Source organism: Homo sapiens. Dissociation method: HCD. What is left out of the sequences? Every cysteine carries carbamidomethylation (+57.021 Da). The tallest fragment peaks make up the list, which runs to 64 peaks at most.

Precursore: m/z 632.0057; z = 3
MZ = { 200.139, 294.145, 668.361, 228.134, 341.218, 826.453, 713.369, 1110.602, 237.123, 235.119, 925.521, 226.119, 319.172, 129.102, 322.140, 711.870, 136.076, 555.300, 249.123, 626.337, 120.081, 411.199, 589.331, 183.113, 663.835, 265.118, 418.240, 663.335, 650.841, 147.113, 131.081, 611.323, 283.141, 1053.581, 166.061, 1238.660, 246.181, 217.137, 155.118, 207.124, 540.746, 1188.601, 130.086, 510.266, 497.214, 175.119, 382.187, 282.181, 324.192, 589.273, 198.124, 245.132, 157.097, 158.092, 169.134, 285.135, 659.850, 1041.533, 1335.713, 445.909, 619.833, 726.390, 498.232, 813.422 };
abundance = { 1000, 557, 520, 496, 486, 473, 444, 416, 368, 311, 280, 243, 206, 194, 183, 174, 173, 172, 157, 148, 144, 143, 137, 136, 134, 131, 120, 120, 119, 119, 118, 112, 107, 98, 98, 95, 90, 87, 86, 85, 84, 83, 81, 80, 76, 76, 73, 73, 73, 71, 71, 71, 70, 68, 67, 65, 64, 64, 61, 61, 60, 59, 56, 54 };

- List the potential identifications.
  - NLLMSPQGQVLSAHVSGR (99%)

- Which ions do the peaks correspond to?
  175.119 = y1; 319.172 = y3; 418.240 = y4; 555.300 = y5; 626.337 = y6; 713.369 = y7; 826.453 = y8; 925.521 = y9; 1053.581 = y10; 1110.602 = y11; 1238.660 = y12; 619.833 = y12++; 1335.713 = y13; 668.361 = y13++; 711.870 = y14++; 228.134 = b2; 341.218 = b3; 158.092 = y1-NH3; 611.323 = y12-NH3++; 659.850 = y13-NH3++; 324.192 = b3-NH3; 200.139 = a2; 198.124 = internal-PQ-CO; 217.137 = internal-LM-CO; 226.119 = internal-PQ; 245.132 = internal-LM; 283.141 = internal-PQG; 411.199 = internal-PQGQ; 510.266 = internal-PQGQV

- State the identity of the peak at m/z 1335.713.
  The peak at m/z 1335.713 is y13: the last 13 residues (PQGQVLSAHVSGR), charge 1+.